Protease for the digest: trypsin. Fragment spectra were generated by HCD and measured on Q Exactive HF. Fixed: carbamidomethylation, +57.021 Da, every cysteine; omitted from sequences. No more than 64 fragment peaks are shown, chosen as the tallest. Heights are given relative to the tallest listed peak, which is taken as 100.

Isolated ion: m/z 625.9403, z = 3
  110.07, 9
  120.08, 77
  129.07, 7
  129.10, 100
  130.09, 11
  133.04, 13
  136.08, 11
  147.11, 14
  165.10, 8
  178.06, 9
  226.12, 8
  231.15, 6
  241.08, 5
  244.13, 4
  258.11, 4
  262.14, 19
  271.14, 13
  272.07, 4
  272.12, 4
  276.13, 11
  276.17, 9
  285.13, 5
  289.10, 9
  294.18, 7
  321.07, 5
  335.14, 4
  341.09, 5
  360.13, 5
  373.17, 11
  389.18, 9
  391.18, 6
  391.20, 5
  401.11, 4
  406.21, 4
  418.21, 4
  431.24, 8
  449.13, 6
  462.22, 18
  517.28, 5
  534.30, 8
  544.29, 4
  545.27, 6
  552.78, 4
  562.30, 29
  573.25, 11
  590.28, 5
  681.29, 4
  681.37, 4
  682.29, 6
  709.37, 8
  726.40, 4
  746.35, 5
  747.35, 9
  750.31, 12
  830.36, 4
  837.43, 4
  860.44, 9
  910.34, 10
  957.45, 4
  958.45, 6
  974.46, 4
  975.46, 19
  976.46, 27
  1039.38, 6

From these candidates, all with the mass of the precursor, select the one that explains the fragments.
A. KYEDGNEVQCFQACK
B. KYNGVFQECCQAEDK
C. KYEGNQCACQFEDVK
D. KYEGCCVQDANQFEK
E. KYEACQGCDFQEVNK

The answer is B, KYNGVFQECCQAEDK. Compare the matched b and y ions: 1 for A, 12 for B, 1 for C, 1 for D and 1 for E.

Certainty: 0.99
Fragment ions:
ion	m/z
y1	147.11
y2	262.14
y3	391.18
y4	462.22
y5	590.28
y6	750.31
y7	910.34
y8	1039.38
b3	406.21
b5	562.30
b6	709.37
b7	837.43
y1-H2O	129.10
y1-NH3	130.09
y2-H2O	244.13
y3-H2O	373.17
y5-NH3	573.25
b3-NH3	389.18
b5-H2O	544.29
b5-NH3	545.27
a5	534.30
a6	681.37
internal QE	258.11
internal NGV	271.14
internal FQ	276.13
internal CQ	289.10
internal CC	321.07
internal YNG	335.14
internal CQA	360.13
internal NGVF	418.21
internal CCQ	449.13
imm F	120.08
imm C(cam)	133.04
imm Y	136.08